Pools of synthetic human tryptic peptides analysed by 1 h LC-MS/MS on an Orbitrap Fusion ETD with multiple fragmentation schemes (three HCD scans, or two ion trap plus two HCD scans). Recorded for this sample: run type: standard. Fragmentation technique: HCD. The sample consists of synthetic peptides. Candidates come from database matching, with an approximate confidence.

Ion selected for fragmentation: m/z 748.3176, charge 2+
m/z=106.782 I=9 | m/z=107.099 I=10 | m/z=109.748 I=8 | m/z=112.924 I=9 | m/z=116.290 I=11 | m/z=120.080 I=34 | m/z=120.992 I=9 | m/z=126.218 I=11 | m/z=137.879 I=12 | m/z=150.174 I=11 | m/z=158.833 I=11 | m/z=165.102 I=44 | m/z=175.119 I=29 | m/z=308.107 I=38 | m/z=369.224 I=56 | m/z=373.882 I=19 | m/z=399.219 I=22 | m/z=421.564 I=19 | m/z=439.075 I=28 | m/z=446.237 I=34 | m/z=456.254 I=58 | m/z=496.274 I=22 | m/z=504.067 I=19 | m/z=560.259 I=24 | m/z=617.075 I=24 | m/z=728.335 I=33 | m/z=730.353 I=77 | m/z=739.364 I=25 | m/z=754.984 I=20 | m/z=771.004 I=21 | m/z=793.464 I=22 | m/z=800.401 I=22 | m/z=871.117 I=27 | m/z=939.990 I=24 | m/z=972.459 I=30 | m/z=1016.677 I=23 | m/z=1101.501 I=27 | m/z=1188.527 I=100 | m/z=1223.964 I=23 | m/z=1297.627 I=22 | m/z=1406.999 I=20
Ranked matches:
#1 FC(cam)SEGDC(cam)AISPPR - 0.99
Molecular formula: C61H94N18O22S2
Calculated mass: 1494.6231 Da
Precursor mass error: -1.7 ppm
Explained intensity: 36%
Cleavages seen: 7 of 12
Order taken from the database: F1-C2, G5-D6, C7-I9
Explained peaks:
m/z=106.782 I=9 annotation=none | m/z=107.099 I=10 annotation=none | m/z=109.748 I=8 annotation=none | m/z=112.924 I=9 annotation=none | m/z=116.290 I=11 annotation=none | m/z=120.080 I=34 annotation=imm F | m/z=120.992 I=9 annotation=none | m/z=126.218 I=11 annotation=none | m/z=137.879 I=12 annotation=none | m/z=150.174 I=11 annotation=none | m/z=158.833 I=11 annotation=none | m/z=165.102 I=44 annotation=none | m/z=175.119 I=29 annotation=y1 | m/z=308.107 I=38 annotation=b2 | m/z=369.224 I=56 annotation=y3 | m/z=373.882 I=19 annotation=none | m/z=399.219 I=22 annotation=none | m/z=421.564 I=19 annotation=none | m/z=439.075 I=28 annotation=none | m/z=446.237 I=34 annotation=none | m/z=456.254 I=58 annotation=y4 | m/z=496.274 I=22 annotation=none | m/z=504.067 I=19 annotation=none | m/z=560.259 I=24 annotation=none | m/z=617.075 I=24 annotation=none | m/z=728.335 I=33 annotation=none | m/z=730.353 I=77 annotation=none | m/z=739.364 I=25 annotation=none | m/z=754.984 I=20 annotation=none | m/z=771.004 I=21 annotation=none | m/z=793.464 I=22 annotation=none | m/z=800.401 I=22 annotation=y7 | m/z=871.117 I=27 annotation=none | m/z=939.990 I=24 annotation=none | m/z=972.459 I=30 annotation=y9 | m/z=1016.677 I=23 annotation=none | m/z=1101.501 I=27 annotation=y10 | m/z=1188.527 I=100 annotation=y11 | m/z=1223.964 I=23 annotation=none | m/z=1297.627 I=22 annotation=none | m/z=1406.999 I=20 annotation=none